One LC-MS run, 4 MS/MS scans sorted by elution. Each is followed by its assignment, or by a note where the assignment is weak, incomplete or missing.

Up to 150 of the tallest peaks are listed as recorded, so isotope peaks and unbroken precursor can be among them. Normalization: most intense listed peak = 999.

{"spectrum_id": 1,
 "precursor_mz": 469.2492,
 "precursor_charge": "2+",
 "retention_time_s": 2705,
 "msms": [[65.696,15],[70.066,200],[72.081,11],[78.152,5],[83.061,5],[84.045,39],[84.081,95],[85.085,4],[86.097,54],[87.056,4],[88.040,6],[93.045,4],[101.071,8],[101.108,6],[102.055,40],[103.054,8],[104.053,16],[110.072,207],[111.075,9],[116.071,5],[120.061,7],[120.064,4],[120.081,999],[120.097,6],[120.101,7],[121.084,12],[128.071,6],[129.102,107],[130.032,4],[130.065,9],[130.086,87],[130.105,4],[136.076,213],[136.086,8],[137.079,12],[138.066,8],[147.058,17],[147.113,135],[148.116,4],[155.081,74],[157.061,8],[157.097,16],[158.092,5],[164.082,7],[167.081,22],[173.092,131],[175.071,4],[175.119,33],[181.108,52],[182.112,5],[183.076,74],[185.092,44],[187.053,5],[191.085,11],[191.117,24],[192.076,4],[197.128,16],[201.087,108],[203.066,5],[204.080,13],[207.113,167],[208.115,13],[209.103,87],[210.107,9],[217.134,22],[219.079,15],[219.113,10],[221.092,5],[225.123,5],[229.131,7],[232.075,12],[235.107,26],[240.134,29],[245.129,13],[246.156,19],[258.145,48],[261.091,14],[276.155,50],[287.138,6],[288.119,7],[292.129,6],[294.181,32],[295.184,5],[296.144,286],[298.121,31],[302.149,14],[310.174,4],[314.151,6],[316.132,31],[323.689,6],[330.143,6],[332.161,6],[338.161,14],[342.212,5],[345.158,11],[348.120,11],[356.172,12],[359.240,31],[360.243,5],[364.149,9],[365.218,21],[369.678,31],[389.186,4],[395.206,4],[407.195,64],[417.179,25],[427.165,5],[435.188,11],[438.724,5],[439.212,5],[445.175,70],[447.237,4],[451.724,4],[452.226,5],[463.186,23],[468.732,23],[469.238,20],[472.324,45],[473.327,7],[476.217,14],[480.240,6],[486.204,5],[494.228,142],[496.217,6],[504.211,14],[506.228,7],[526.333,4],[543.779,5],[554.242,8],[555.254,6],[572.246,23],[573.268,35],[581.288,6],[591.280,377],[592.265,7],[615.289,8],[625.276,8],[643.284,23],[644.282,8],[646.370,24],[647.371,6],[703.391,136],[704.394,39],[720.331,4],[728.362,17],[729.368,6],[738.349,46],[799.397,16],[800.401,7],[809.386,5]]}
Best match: AYGC[Propionamide]IIAR, probability 40%
Interpreted peaks: 175.12 = y1, 246.16 = y2, 359.24 = y3, 472.32 = y4, 646.37 = y5, 323.69 = y5^2+, 703.39 = y6, 235.11 = b2, 292.13 = b3, 158.09 = y1-NH3, 229.13 = y2-NH3, 342.21 = y3-NH3, 207.11 = a2, 86.10 = immonium L/I, 136.08 = immonium Y, 137.08 = immonium Y isotope, 208.12 = a2 isotope, 360.24 = y3 isotope, 473.33 = y4 isotope, 647.37 = y5 isotope, 704.39 = y6 isotope

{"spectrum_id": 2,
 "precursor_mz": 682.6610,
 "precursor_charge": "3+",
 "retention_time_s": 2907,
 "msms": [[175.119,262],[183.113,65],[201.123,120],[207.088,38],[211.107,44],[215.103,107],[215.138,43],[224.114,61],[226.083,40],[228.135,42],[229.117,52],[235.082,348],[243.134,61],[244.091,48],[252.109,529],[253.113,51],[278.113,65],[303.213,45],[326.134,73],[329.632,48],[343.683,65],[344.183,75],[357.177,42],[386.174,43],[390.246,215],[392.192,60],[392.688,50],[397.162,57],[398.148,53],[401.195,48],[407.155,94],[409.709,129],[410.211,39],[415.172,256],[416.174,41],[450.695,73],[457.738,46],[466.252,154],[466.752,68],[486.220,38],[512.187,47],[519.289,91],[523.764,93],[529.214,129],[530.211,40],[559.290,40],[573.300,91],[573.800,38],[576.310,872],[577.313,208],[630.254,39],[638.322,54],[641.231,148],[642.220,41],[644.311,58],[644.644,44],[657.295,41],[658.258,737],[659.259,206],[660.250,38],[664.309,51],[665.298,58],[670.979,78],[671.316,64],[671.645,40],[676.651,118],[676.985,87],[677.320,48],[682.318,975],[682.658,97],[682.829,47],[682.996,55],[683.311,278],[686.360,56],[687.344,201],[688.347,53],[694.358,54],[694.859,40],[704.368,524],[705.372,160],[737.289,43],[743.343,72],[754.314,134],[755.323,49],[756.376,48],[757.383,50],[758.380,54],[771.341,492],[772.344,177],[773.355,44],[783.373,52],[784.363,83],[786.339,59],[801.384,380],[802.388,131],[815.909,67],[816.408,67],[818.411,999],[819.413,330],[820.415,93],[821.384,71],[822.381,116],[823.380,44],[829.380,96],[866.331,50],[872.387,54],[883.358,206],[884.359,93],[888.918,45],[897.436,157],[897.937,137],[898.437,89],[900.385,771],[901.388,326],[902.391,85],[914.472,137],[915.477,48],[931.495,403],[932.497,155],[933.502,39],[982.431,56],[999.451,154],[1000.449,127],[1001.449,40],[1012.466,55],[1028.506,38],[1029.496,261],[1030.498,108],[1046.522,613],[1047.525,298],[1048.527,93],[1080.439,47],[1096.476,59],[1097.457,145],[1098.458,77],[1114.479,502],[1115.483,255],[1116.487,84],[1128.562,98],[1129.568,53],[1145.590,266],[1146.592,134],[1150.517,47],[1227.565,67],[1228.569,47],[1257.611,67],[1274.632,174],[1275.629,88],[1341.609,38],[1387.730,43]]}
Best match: NHYNELEVDLNQGESKR picked at isotope +1, probability 99%
Mods: none; Matched intensity: 84%
Interpreted peaks: 175.12 = y1, 303.21 = y2, 390.25 = y3, 519.29 = y4, 576.31 = y5, 704.37 = y6, 818.41 = y7, 409.71 = y7^2+, 931.50 = y8, 466.25 = y8^2+, 1046.52 = y9, 523.76 = y9^2+, 1145.59 = y10, 573.30 = y10^2+, 1274.63 = y11, 694.36 = y12^2+, 815.91 = y14^2+, 897.44 = y15^2+, 644.31 = y16^3+, 252.11 = b2, 415.17 = b3, 529.21 = b4, 658.26 = b5, 329.63 = b5^2+, 771.34 = b6, 386.17 = b6^2+, 900.39 = b7, 450.70 = b7^2+, 999.45 = b8, 1114.48 = b9, 1227.57 = b10, 1341.61 = b11, 686.36 = y6-H2O, 687.34 = y6-NH3, 343.68 = y6-H2O^2+, 801.38 = y7-NH3, 401.20 = y7-NH3^2+, 914.47 = y8-NH3, 457.74 = y8-NH3^2+, 1028.51 = y9-H2O, 1029.50 = y9-NH3, 1128.56 = y10-NH3, 1257.61 = y11-NH3, 888.92 = y15-NH3^2+, 235.08 = b2-NH3, 397.16 = b3-H2O, 398.15 = b3-NH3, 512.19 = b4-NH3, 641.23 = b5-NH3, 754.31 = b6-NH3, 883.36 = b7-NH3, 982.43 = b8-NH3, 1096.48 = b9-H2O, 1097.46 = b9-NH3, 224.11 = a2, 743.34 = a6, 872.39 = a7, 676.65 = p-NH3^3+, 201.12 = internal EV-CO, 211.11 = internal EV-H2O, 215.10 = internal VD, 215.14 = internal EL-CO, 226.08 = internal NE-H2O, 228.14 = internal LN, 229.12 = internal EV, 243.13 = internal EL, 244.09 = internal NE, 278.11 = internal YN, 357.18 = internal NEL, 407.16 = internal YNE, 486.22 = internal NELE, 253.11 = b2 isotope, 344.18 = y6-H2O^2+ isotope, 410.21 = y7^2+ isotope, 416.17 = b3 isotope, 466.75 = y8^2+ isotope, 573.80 = y10^2+ isotope, 577.31 = y5 isotope, 644.64 = y16^3+ isotope, 659.26 = b5 isotope, 676.99 = p-NH3^3+ isotope, 677.32 = p-NH3^3+ 2nd isotope, 688.35 = y6-NH3 isotope, 694.86 = y12^2+ isotope, 705.37 = y6 isotope, 755.32 = b6-NH3 isotope, 772.34 = b6 isotope, 802.39 = y7-NH3 isotope, 816.41 = y14^2+ isotope, 819.41 = y7 isotope, 820.42 = y7 2nd isotope, 884.36 = b7-NH3 isotope, 897.94 = y15^2+ isotope, 898.44 = y15^2+ 2nd isotope, 901.39 = b7 isotope, 902.39 = b7 2nd isotope, 915.48 = y8-NH3 isotope, 932.50 = y8 isotope, 933.50 = y8 2nd isotope, 1000.45 = b8 isotope, 1001.45 = b8 2nd isotope, 1030.50 = y9-NH3 isotope, 1047.53 = y9 isotope, 1048.53 = y9 2nd isotope, 1098.46 = b9-NH3 isotope, 1115.48 = b9 isotope, 1116.49 = b9 2nd isotope, 1129.57 = y10-NH3 isotope, 1146.59 = y10 isotope, 1228.57 = b10 isotope, 1275.63 = y11 isotope

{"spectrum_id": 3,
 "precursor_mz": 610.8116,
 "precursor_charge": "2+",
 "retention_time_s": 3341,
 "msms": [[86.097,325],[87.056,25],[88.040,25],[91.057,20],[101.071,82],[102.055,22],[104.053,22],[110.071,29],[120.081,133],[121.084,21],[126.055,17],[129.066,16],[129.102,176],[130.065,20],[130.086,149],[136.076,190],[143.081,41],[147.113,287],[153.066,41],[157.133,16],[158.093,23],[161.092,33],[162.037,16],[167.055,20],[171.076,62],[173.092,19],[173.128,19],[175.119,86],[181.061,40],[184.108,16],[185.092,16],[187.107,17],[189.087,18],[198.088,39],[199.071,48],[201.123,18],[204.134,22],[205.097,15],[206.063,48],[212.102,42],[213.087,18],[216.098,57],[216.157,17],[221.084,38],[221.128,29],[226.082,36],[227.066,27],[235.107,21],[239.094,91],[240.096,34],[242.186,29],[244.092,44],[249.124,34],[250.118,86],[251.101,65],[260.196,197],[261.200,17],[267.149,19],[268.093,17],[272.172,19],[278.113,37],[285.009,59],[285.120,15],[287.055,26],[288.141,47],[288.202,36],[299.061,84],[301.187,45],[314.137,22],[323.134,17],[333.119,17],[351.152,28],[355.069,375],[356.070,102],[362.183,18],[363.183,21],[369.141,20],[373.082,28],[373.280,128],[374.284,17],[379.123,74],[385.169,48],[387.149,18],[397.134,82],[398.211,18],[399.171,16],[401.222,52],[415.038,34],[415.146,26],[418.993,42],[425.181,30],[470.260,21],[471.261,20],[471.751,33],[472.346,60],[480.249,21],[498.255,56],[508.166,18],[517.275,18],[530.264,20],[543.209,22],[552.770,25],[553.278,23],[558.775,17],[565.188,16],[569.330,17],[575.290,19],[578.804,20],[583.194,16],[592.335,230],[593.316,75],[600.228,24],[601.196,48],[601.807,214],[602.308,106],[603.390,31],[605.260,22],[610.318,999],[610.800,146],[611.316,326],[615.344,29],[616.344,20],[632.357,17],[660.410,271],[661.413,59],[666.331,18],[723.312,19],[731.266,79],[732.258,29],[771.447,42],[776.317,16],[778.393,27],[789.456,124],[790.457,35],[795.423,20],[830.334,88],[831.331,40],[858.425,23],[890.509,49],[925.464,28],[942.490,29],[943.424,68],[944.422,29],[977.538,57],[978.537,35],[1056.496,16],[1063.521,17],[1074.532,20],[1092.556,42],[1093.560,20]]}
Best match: QS[Formyl]STEGMVLLK, probability 80%; QSS[Formyl]TEGMVLLK, probability 5%
The peaks do not settle the modification site.
Interpreted peaks under the best match: 147.11 = y1, 260.20 = y2, 373.28 = y3, 472.35 = y4, 603.39 = y5, 660.41 = y6, 789.46 = y7, 890.51 = y8, 977.54 = y9, 1092.56 = y10, 244.09 = b2, 129.10 = y1-H2O, 130.09 = y1-NH3, 242.19 = y2-H2O, 771.45 = y7-H2O, 226.08 = b2-H2O, 227.07 = b2-NH3, 415.15 = b4-NH3, 543.21 = b5-H2O, 600.23 = b6-H2O, 731.27 = b7-H2O, 732.26 = b7-NH3, 830.33 = b8-H2O, 943.42 = b9-H2O, 1056.50 = b10-H2O, 101.07 = a1, 216.10 = a2, 601.81 = p-H2O^2+, 161.09 = internal ST-CO, 171.08 = internal ST-H2O, 189.09 = internal ST, 401.22 = internal GMVL, 86.10 = immonium L/I, 102.06 = immonium E, 104.05 = immonium M, 261.20 = y2 isotope, 374.28 = y3 isotope, 602.31 = p-H2O^2+ isotope, 661.41 = y6 isotope, 790.46 = y7 isotope, 831.33 = b8-H2O isotope, 944.42 = b9-H2O isotope, 978.54 = y9 isotope, 1093.56 = y10 isotope

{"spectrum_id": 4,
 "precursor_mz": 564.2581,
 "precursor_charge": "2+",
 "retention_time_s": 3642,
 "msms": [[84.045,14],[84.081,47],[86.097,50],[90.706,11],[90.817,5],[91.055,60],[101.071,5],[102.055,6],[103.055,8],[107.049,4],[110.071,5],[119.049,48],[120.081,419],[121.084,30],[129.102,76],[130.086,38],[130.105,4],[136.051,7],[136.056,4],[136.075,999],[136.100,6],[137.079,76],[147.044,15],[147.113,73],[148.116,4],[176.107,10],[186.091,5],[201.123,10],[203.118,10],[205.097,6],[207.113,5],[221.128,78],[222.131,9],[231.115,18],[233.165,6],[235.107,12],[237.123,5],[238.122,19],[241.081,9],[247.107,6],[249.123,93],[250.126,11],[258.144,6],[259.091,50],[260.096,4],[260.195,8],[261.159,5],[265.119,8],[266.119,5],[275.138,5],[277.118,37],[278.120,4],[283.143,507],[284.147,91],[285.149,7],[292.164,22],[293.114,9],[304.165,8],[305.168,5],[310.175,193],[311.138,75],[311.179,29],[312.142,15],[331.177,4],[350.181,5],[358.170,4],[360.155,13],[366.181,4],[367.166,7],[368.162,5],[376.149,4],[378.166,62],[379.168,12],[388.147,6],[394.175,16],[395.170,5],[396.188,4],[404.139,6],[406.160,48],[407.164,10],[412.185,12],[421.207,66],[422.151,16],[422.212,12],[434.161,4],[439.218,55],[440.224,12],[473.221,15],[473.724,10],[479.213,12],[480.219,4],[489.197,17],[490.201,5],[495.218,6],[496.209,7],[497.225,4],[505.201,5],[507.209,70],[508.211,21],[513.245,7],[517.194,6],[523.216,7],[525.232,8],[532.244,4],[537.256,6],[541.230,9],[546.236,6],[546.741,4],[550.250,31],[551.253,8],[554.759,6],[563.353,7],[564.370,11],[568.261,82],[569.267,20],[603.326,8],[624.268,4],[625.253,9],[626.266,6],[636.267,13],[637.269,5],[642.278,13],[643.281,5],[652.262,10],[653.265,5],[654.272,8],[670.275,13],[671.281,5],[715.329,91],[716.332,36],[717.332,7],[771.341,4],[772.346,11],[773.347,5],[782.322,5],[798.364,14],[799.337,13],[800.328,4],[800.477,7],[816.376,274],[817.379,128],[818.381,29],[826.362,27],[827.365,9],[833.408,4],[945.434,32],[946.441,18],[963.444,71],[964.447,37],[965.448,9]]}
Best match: YFTFEEYK picked at isotope +1, probability 99%
Mods: none; Matched intensity: 85%
Interpreted peaks: 147.11 = y1, 310.18 = y2, 439.22 = y3, 568.26 = y4, 715.33 = y5, 358.17 = y5^2+, 816.38 = y6, 963.44 = y7, 311.14 = b2, 412.19 = b3, 129.10 = y1-H2O, 130.09 = y1-NH3, 292.16 = y2-H2O, 421.21 = y3-H2O, 550.25 = y4-H2O, 798.36 = y6-H2O, 945.43 = y7-H2O, 473.22 = y7-H2O^2+, 394.18 = b3-H2O, 283.14 = a2, 221.13 = internal FT-CO, 231.12 = internal FT-H2O, 241.08 = internal EE-H2O, 249.12 = internal FT, 259.09 = internal EE, 265.12 = internal EY-CO, 277.12 = internal FE, 293.11 = internal EY, 360.16 = internal TFE-H2O, 378.17 = internal TFE, 388.15 = internal FEE-H2O, 396.19 = internal FTF, 406.16 = internal FEE, 507.21 = internal TFEE, 525.23 = internal FTFE, 84.05 = immonium E-H2O, 84.08 = immonium K-NH3, 102.06 = immonium E, 120.08 = immonium F, 136.08 = immonium Y, 121.08 = immonium F isotope, 130.11 = y1-H2O isotope, 137.08 = immonium Y isotope, 148.12 = y1 isotope, 222.13 = internal FT-CO isotope, 250.13 = internal FT isotope, 260.10 = internal EE isotope, 278.12 = internal FE isotope, 284.15 = a2 isotope, 285.15 = a2 2nd isotope, 311.18 = y2 isotope, 312.14 = b2 isotope, 379.17 = internal TFE isotope, 407.16 = internal FEE isotope, 422.21 = y3-H2O isotope, 440.22 = y3 isotope, 473.72 = y7-H2O^2+ isotope, 508.21 = internal TFEE isotope, 551.25 = y4-H2O isotope, 569.27 = y4 isotope, 716.33 = y5 isotope, 717.33 = y5 2nd isotope, 817.38 = y6 isotope, 818.38 = y6 2nd isotope, 946.44 = y7-H2O isotope, 964.45 = y7 isotope, 965.45 = y7 2nd isotope

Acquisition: Sample species: Segatella baroniae B14. The digest was prepared with trypsin. Acquisition details: instrument Q Exactive HF, fragmentation HCD.